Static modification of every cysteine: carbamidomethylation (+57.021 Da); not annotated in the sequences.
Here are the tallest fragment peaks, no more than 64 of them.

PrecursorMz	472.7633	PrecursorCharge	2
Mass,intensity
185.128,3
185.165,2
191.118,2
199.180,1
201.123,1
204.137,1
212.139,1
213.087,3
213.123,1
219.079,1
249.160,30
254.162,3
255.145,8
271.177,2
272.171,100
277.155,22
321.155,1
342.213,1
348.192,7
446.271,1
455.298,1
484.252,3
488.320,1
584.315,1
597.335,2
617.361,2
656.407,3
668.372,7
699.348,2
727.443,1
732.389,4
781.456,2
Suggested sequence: YLALPDPR
Confidence: 0.99
Monoisotopic mass: 943.5127 Da | Error: -0.7 ppm | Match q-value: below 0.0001 | Species: Leishmania mexicana
Identified fragments:
185.128: LA internal
213.087: PD internal
249.160: a2+
254.162: y2-H2O+
255.145: y2-NH3+
272.171: y2+
277.155: b2+
348.192: b3+
484.252: y4+
597.335: y5+
668.372: y6+
781.456: y7+

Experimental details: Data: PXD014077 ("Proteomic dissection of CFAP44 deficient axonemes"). The analysed material came from Leishmania mexicana MHOM/GT/2001/U1103. Sample details: strain: MHOM/GT/2001/U1103 Cas9 T7; material: flagellar skeletons (axonemes) of promastigotes; genotype: parental (Cas9 T7); extract: detergent- and salt-insoluble flagellar skeleton fraction. Protein cleavage by trypsin. The mass spectrometer used was Q Exactive, with HCD as the fragmentation method.